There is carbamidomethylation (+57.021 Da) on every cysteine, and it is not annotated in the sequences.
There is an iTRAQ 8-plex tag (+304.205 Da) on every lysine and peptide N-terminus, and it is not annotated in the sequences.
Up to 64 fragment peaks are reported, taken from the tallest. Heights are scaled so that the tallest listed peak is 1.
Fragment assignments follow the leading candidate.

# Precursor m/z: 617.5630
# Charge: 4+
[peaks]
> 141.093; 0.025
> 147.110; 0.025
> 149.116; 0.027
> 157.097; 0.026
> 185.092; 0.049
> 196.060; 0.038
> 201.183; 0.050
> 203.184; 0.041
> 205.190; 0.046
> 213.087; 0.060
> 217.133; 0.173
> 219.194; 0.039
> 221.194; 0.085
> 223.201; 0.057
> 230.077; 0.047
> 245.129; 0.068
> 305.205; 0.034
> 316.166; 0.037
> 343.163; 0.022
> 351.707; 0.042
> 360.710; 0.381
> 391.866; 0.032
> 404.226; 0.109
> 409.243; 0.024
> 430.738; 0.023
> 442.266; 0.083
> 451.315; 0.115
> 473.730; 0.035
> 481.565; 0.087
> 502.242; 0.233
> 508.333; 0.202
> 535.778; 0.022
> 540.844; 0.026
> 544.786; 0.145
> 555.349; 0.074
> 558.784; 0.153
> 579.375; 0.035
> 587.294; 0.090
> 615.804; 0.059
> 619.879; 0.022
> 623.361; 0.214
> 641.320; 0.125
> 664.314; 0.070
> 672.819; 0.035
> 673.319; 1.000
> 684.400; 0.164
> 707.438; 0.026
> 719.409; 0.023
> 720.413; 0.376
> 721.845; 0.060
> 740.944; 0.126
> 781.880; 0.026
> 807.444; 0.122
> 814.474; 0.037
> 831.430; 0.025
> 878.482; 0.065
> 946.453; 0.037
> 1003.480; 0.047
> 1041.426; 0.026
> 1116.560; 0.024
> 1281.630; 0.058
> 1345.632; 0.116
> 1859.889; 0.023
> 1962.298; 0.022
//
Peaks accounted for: b10²⁺ at 673.319, y4²⁺ at 360.710, y4 at 720.413, b6²⁺ at 502.242, y3 at 623.361, y2 at 508.333, internal PF-CO at 217.133, b7²⁺ at 558.784, y5 at 807.444, b10 at 1345.632, y1 at 451.315, y5²⁺ at 404.226, b8²⁺ at 587.294, b1 at 442.266, b2 at 555.349, b10-H2O²⁺ at 664.314, internal PF at 245.129, y6 at 878.482, b11²⁺ at 721.845, internal DP at 213.087, b9²⁺ at 615.804, b10-CH4SO at 1281.630, internal SP at 185.092, b6 at 1003.480, internal GGD at 230.077, internal PFA at 316.166, b5 at 946.453, b5²⁺ at 473.730, tag ion at 305.205, internal SP-CO at 157.097, b4 at 831.430, b7 at 1116.560, y6-H2O²⁺ at 430.738, internal DGLG at 343.163
Putative IDs:
#1 HLM(+15.99)EDGLGGDPFASPDGK | 99%
Chemical formula: C93[13C]14H167N27[15N]2O35S
Precursor mass error: -3.3 ppm
Intensity explained: 74%
Bonds covered: 16 of 17
Neutral mass: 2466.223 Da

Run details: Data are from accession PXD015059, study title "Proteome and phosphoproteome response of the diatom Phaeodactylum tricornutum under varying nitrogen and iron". The sample was prepared from Phaeodactylum tricornutum. Sample details: material: cells; fraction: fraction 2. What were the spectra measured on? LTQ Orbitrap Velos.